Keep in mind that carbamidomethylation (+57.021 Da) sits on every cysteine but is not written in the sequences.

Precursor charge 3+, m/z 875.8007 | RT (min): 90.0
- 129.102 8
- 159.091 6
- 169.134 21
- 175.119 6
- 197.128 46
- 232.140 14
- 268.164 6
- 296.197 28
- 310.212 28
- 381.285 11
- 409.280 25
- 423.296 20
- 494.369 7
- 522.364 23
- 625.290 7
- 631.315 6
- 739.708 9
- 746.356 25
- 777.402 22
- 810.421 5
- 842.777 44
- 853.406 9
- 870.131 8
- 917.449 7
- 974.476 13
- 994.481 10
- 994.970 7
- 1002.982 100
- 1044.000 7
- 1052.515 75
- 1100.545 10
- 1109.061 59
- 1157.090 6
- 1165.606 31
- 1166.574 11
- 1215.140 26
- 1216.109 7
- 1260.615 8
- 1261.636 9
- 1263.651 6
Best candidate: VPVILVGNKVDLESEREVSSNEGR
Confidence in the match: secure, 99%
Matched intensity: 90%; Backbone bonds with an ion: 13 of 23; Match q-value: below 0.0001; Protein's organism: Mus musculus; Observed mass: 2624.380 Da; Stretches of unproven order: V10-D11, L12-E13, S14-E22
Peak assignments: 169.134 (a2); 175.119 (y1); 197.128 (b2); 232.140 (y2); 296.197 (b3); 310.212 (internal PVI); 381.285 (a4); 409.280 (b4); 423.296 (internal PVIL); 494.369 (a5); 522.364 (b5); 625.290 (y11^2); 746.356 (y13^2); 777.402 (y21^3); 810.421 (y22^3); 842.777 (y23^3); 853.406 (y15^2); 870.131 (prec-NH3^3); 917.449 (y16^2); 974.476 (y17^2); 994.481 (y18-NH3^2); 1002.982 (y18^2); 1044.000 (y19-NH3^2); 1052.515 (y19^2); 1100.545 (y20-NH3^2); 1109.061 (y20^2); 1157.090 (y21-NH3^2); 1165.606 (y21^2); 1215.140 (y22^2); 1263.651 (y23^2)

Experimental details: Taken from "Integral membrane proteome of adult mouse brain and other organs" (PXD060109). The analysed material came from Mus musculus. Conditions of this sample: genotype: wild type; material: forebrain; extract: integral membrane fraction (carbonate-extracted); time: adult. The peptides result from digestion with trypsin.